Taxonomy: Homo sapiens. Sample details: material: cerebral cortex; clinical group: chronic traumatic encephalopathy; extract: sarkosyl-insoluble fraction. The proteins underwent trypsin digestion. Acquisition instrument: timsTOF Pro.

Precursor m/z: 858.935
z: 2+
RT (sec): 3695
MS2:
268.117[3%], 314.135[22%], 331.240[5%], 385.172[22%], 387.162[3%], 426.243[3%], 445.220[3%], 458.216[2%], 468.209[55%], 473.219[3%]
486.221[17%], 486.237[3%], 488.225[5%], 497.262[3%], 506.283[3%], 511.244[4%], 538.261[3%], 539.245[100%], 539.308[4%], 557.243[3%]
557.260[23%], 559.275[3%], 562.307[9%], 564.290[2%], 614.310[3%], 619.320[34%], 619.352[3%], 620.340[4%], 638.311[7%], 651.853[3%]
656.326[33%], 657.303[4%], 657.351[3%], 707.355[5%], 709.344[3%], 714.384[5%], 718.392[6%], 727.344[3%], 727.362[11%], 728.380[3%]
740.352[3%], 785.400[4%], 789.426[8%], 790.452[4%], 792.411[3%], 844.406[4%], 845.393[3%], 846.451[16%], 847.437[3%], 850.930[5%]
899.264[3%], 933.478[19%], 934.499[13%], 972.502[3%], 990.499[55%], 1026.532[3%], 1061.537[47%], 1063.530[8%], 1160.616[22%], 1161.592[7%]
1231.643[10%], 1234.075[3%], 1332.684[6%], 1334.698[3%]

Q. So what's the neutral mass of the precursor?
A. 1715.855 Da, from (m/z − 1.00728) × 2.

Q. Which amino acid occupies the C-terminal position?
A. Lysine, symbol K.

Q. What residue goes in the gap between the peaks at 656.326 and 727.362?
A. The gap equals 71.036 and corresponds to alanine (A), which has a residue mass of 71.037.

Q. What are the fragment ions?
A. 331.240 is y3 +LAK, 562.307 is y5 +GC[Propionamide], 619.320 is y6 +G, 718.392 is y7 +V, 789.426 is y8 +A, 846.451 is y9 +G, 933.478 is y10 +S, 990.499 is y11 +G, 1061.537 is y12 +A, 1160.616 is y13 +V, 1231.643 is y14 +A, 1332.684 is y15 +T, 314.135 is b3 +[Acetyl]-AAE, 385.172 is b4 +A, 486.221 is b5 +T, 557.260 is b6 +A, 656.326 is b7 +V, 727.362 is b8 +A, 972.502 is y11-H2O, 468.209 is b5-H2O, 539.245 is b6-H2O, 638.311 is b7-H2O, 709.344 is b8-H2O

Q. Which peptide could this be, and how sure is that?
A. [Acetyl]-AAEATAVAGSGAVGGC[Propionamide]LAK
Reliability: 99%
Next best: none

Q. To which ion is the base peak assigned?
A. The ion b6-H2O gives the peak at m/z 539.245; it corresponds to the first 6 residues (AAEATA), charge 1+ after loss of water.

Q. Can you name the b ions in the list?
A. b3, b4, b5, b6, b7 and b8.